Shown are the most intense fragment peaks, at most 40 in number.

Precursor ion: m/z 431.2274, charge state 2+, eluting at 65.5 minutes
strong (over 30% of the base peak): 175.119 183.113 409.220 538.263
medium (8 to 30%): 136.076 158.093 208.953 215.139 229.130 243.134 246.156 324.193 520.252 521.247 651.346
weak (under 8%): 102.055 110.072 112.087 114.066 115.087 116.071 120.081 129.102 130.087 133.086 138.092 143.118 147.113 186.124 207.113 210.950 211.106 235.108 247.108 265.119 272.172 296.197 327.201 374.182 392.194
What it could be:
  (-17.03)-QVIEYAR: 0.99
Formula: C39H60N10O12
Mass error: +1.2 ppm
Intensity explained: 84%
Backbone bonds with an ion: 5 of 6
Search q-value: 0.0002
Taxon: Homo sapiens
Measured neutral mass: 860.440 Da
Labelled peaks: immonium E (102.055), immonium R-NH3 (112.087), immonium Y (136.076), y1-NH3 (158.093), y1 (175.119), a2 (183.113), int(YA-CO) (207.113), b2 (211.106), int(IE-CO) (215.139), y2-NH3 (229.130), int(YA) (235.108), int(IE) (243.134), y2 (246.156), a3 (296.197), b3 (324.193), y3-NH3 (392.194), y3 (409.220), y4-H2O (520.252), y4 (538.263), y5 (651.346)

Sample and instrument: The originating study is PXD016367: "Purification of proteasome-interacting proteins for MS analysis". The sample analysed here came from Homo sapiens. Sample conditions: strain: HCT116; material: cells; genotype: PSMD6-EGFP-3xFLAG knock-in (homozygous); treatment: formaldehyde cross-linking 0.2%; extract: anti-FLAG pull-down, FLAG peptide elution. Protease for the digest: trypsin. The peptide ions were fragmented by HCD; the mass spectrometer was Q Exactive.